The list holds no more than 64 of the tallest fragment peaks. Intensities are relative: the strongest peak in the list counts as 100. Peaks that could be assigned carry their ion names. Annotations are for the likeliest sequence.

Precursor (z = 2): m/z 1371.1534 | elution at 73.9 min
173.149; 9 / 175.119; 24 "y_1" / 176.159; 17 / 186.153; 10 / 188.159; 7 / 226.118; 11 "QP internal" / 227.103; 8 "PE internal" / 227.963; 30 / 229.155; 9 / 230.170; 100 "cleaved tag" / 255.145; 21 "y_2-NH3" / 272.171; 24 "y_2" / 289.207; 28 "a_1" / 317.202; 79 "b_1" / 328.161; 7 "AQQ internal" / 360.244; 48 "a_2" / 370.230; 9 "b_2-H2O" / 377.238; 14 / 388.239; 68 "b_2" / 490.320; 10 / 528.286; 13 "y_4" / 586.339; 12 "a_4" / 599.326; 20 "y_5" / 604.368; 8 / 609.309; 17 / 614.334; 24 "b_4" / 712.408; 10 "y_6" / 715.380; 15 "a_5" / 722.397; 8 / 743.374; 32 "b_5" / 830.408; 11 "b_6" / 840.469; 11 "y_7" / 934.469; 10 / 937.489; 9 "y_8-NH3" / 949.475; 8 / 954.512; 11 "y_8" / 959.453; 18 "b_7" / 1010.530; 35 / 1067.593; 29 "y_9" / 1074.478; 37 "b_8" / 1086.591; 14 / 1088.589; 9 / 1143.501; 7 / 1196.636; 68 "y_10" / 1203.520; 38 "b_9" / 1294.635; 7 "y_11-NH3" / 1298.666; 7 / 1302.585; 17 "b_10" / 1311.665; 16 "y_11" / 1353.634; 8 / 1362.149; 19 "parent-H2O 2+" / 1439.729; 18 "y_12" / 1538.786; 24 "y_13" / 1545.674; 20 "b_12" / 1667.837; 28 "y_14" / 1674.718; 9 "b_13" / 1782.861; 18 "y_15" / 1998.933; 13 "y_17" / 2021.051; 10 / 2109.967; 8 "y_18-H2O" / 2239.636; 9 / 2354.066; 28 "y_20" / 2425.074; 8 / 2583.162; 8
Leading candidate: (+229.16)-SAPEESEDEVQDELNQLAQQPR (confidence 99%)
Chemical formula: C110[13C]4H182N31[15N]O46 | Calculated mass: 2740.2991 Da | Intensity explained: 79% | Bonds covered: 19 of 21 | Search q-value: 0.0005 | Protein's organism: Drosophila melanogaster | Termini: one end was not made by the enzyme | Stretches of unproven order: P3-E4

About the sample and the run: The material is from Drosophila melanogaster. The study asks how the Cul4-DDB1 substrate receptor BRWD3 controls H3K4 methylation in Drosophila. Anti-HA immunoprecipitates from embryos expressing BRWD3-HA and from Oregon-R control embryos (three biological replicates each) were TMT-labelled, pooled and analysed together to find BRWD3 interactors. The sample: material: embryos; time: 18-24 h after egg laying; extract: anti-HA immunoprecipitation; mixed conditions: BRWD3-HA IP and Oregon-R control IP, 3 replicates each. Proteins were proteolysed with trypsin. Fragmentation by HCD; spectra measured on Orbitrap Fusion.